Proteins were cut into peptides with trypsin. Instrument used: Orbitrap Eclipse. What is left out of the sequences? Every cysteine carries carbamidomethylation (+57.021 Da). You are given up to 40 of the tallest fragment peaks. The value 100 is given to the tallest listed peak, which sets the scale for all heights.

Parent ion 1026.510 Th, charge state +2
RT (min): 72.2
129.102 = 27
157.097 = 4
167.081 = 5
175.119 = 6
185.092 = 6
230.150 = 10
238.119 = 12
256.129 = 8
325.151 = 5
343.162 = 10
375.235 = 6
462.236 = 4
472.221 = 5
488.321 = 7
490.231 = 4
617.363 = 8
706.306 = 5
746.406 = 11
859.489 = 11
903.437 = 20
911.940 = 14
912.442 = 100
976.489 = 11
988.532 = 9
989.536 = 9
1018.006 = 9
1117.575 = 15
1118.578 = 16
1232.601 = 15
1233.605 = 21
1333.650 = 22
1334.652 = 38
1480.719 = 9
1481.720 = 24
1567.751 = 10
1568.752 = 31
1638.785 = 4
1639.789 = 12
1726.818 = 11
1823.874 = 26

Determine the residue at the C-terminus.
Arginine, written R.

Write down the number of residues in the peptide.
Residues: 18.

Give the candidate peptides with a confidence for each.
1. TKPSASFTDEEIEELTVR [near certain, 99%]

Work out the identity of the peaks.
y1	175.119
b2	230.150
internal PSA-H2O	238.119
internal PSA	256.129
internal PSAS	343.162
y3	375.235
y4	488.321
internal PSASF	490.231
y5	617.363
y6	746.406
y7	859.489
y16²⁺	911.940
y8	988.532
y8 M+1	989.536
precursor-NH3²⁺	1018.006
y9	1117.575
y9 M+1	1118.578
y10	1232.601
y10 M+1	1233.605
y11	1333.650
y12	1480.719
y13	1567.751
y14	1638.785

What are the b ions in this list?
b2.

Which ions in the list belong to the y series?
y1, y3, y4, y5, y6, y7, y8, y9, y10, y11, y12, y13, y14 and y16.

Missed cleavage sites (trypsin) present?
Missed sites: 0.

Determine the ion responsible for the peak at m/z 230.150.
The ion b2 gives the peak at m/z 230.150; it corresponds to the first 2 residues (TK), charge 1+.